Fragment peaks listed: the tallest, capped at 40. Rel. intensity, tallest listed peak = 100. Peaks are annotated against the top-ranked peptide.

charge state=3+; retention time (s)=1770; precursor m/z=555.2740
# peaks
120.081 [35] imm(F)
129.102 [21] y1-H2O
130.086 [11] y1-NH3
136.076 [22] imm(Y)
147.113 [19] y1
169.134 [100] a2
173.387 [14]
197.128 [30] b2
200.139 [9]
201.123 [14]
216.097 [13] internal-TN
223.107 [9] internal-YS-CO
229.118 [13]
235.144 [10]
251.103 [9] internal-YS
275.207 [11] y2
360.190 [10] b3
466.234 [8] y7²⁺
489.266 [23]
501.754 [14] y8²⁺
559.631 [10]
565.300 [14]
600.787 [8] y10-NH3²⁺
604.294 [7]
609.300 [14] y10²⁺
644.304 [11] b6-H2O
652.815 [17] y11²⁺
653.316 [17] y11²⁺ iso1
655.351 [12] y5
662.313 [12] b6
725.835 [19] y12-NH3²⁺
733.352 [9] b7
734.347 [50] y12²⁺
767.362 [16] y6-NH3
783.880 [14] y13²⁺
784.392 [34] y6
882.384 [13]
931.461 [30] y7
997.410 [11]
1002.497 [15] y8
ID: PVYSTNAFEENHKK (0.99)
Calculated monoisotopic mass: 1662.8002 Da; Precursor error: -0.0 ppm; Cleavages seen: 10 of 13; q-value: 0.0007; Residues the ladder does not order: T5-N6, E10-H12

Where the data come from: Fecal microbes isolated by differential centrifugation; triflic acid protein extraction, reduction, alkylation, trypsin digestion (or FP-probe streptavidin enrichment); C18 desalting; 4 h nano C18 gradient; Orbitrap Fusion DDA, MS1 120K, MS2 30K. Recorded for this sample: organism: human gut microbiota; material: fecal microbes (stool). Cleaved with trypsin. Instrument used: Orbitrap Fusion. Fragmentation used: HCD.